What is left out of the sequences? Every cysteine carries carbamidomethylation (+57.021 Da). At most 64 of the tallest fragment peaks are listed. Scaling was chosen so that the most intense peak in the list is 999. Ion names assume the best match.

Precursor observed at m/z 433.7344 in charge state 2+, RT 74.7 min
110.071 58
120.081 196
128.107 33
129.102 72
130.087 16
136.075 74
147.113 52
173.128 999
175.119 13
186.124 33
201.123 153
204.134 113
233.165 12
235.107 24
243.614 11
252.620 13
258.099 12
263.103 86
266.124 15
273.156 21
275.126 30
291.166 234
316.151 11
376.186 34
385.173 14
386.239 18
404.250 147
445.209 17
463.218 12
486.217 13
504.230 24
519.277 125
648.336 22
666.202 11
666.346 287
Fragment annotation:
147.113	y1
204.134	y2
291.166	y3
404.250	y4
519.277	y5
666.346	y6
201.123	b2
463.218	b4
129.102	y1-H2O
130.087	y1-NH3
186.124	y2-H2O
273.156	y3-H2O
386.239	y4-H2O
648.336	y6-H2O
445.209	b4-H2O
173.128	a2
235.107	internal FD-CO
263.103	internal FD
316.151	internal DLS
376.186	internal LFD
120.081	imm F
Peptide call: SLFDLSGK
Estimated confidence: very high
Alternative assignments: none
Modifications: none; Molecular formula: C39H63N9O13; Calculated monoisotopic mass: 865.4545 Da; Precursor error: -0.3 ppm; Share of listed intensity explained: 89%; Bond coverage: 6 of 7; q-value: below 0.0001

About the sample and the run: In terms of species, the sample is from Cupriavidus metallidurans CH34. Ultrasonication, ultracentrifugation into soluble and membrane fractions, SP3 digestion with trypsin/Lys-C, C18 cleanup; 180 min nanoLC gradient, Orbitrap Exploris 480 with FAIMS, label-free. Experimental condition: medium: Tris-buffered mineral salt medium with sodium gluconate. The peptides come from proteins digested with trypsin. Peptides were fragmented with HCD and the spectra were recorded on Orbitrap Exploris 480.